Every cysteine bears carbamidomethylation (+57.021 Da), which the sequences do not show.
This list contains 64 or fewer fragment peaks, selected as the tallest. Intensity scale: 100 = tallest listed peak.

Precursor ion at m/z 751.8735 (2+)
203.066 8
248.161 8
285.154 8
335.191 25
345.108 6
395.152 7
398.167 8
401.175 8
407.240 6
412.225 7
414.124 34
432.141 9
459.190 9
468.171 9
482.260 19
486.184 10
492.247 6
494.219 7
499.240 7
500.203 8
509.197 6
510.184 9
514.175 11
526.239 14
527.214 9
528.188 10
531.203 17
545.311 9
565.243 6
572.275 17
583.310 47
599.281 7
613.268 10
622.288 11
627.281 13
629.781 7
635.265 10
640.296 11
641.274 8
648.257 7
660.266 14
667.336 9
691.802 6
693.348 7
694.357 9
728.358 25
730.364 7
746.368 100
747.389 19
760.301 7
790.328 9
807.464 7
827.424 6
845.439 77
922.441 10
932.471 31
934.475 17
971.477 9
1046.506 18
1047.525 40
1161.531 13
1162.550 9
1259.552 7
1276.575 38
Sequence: LLDDNSVYTFSTK 0.99
Modified residues: none; Chemical formula: C67H103N15O24; Intensity explained: 48%; Bonds covered: 10 of 12; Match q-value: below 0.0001; Precursor neutral mass: 1501.732 Da; Residues the ladder does not order: T12-K13
What each peak is:
248.161 y2
335.191 y3
482.260 y4
572.275 y10-H2O^2+
583.310 y5
629.781 y11-H2O^2+
640.296 b6-H2O
641.274 b6-NH3
728.358 y6-H2O
746.368 y6
827.424 y7-H2O
845.439 y7
932.471 y8
1046.506 y9
1161.531 y10
1259.552 y11-NH3
1276.575 y11

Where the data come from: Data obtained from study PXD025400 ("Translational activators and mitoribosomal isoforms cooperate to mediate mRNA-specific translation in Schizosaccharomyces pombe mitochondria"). Species: Schizosaccharomyces pombe 927. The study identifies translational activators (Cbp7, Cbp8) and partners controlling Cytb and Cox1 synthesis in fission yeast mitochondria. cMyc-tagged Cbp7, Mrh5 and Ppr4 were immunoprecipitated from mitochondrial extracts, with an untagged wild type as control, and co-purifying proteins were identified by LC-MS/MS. Sample details: material: mitochondria; extract: anti-cMyc immunoprecipitate. Proteins were subjected to digestion with trypsin. Acquisition instrument: timsTOF Pro.